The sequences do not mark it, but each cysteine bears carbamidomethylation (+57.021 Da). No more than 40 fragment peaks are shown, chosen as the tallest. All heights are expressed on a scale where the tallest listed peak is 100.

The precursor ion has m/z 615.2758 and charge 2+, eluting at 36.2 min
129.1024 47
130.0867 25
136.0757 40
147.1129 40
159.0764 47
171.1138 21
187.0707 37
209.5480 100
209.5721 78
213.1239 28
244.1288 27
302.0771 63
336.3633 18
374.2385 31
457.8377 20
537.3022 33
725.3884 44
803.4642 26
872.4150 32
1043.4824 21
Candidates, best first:
1. DAGNM(ox)STYNLK [near certain]
Calculated mass: 1228.5394 Da; Cleavages seen: 6 of 10; Source protein: Peptide ABC transporter substrate-binding protein (BSQ49_10460, A0A3S6QWL0); Protein positions: 350-360; Taxon: Liquorilactobacillus hordei; Precursor neutral mass: 1228.537 Da; Stretches of unproven order: D1-A2, G3-N4, S6-T7, N9-L10
Identified fragments:
- y1, 147.1129
- y3, 374.2385
- y4, 537.3022
- y6, 725.3884
- y7, 872.4150
- y9, 1043.4824
- b2, 187.0707
- y1-H2O, 129.1024
- y1-NH3, 130.0867
- a2, 159.0764
- immonium Y, 136.0757

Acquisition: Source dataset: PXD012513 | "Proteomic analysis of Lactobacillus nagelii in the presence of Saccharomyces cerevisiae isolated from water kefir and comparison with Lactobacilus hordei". Sample details: organism: Liquorilactobacillus hordei; strain: TMW 1.1822; material: whole culture cells; treatment: none (single culture); time: 10 hour; medium: water kefir medium. Proteolysis: trypsin. Fragment spectra were generated by HCD and measured on Q Exactive HF.